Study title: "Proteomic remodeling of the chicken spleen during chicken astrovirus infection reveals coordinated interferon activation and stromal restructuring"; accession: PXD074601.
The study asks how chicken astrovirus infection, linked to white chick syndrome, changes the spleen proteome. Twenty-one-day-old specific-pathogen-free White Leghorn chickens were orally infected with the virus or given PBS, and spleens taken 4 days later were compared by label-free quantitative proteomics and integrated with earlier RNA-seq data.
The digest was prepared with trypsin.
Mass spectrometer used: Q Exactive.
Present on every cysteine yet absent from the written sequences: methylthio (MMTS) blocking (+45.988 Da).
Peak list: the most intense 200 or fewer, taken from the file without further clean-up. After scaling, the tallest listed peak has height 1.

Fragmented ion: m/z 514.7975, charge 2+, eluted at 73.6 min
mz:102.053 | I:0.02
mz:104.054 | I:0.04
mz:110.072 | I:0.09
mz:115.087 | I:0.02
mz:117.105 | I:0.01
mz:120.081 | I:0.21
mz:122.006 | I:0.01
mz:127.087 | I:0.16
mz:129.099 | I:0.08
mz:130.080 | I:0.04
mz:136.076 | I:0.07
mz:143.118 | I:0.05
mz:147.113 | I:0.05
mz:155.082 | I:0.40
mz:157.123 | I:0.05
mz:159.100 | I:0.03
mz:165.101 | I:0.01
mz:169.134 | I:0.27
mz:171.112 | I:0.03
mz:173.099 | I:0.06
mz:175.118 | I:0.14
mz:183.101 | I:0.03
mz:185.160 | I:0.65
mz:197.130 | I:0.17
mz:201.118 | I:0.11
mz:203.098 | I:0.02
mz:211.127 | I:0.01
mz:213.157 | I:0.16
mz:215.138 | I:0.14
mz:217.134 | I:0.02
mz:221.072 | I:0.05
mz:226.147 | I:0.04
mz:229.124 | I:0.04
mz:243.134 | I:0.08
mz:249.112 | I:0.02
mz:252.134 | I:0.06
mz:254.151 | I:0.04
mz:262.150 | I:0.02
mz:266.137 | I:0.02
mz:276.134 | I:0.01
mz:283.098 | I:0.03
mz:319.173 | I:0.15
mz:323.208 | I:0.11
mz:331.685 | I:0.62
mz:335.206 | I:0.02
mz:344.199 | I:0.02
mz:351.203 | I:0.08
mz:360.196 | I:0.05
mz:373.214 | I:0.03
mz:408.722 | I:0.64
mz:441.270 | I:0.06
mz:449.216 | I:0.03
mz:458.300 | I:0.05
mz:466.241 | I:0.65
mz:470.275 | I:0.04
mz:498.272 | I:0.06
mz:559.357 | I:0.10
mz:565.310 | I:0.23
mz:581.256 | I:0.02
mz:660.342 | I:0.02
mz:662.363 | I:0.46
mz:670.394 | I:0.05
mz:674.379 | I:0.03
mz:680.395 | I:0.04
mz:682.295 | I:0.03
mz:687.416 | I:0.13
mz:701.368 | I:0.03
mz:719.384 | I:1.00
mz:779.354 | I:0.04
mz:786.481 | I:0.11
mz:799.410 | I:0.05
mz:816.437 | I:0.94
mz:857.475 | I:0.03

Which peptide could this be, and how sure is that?
LVPGPVFGSR, 0.99

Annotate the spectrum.
120.081 immonium F, 127.087 int. PG-CO, 155.082 int. PG, 169.134 int. VP-CO, 175.118 y1, 197.130 int. VP, 252.134 int. PGP, 254.151 int. VPG, 262.150 y2, 319.173 y3, 331.685 y6^2+, 344.199 int. PVF, 351.203 int. VPGP, 360.196 y7^2+, 408.722 y8^2+, 449.216 y4-NH3, 466.241 y4, 498.272 int. PGPVF, 565.310 y5, 662.363 y6, 701.368 y7-H2O, 719.384 y7, 799.410 y8-NH3, 816.437 y8